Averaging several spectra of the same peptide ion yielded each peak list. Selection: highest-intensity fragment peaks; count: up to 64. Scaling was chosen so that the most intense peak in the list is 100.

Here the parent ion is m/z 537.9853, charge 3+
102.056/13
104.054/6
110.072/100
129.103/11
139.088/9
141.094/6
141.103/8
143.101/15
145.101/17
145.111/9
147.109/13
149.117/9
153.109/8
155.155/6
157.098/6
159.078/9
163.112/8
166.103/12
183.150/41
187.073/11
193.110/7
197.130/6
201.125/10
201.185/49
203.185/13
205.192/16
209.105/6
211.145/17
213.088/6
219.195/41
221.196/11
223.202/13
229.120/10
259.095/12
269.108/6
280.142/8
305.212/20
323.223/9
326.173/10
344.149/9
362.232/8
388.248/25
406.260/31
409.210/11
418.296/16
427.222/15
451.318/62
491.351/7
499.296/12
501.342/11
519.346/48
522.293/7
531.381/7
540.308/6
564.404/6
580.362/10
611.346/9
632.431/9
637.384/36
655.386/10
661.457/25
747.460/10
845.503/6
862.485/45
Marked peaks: 451.32 y1, 519.35 b2, 862.49 b5, 637.38 y3, 406.26 b1, 305.21 cleaved tag, 102.06 E immonium, 747.46 b4, 580.36 y2, 632.43 b3, 344.15 IDD internal, 491.35 a2
Proposed sequence: [iTRAQ8plex]-TIIDDLGEK[iTRAQ8plex]
Chance of being right: 99%
Mods: an iTRAQ 8-plex tag on the N-terminus and an iTRAQ 8-plex tag on K9; Molecular formula: C57[13C]14H122N16[15N]2O23; Theoretical neutral mass: 1610.9341 Da; Explained intensity: 29%; Protein's organism: Escherichia coli

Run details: Organism: Escherichia coli. MS/MS fragmentation: HCD.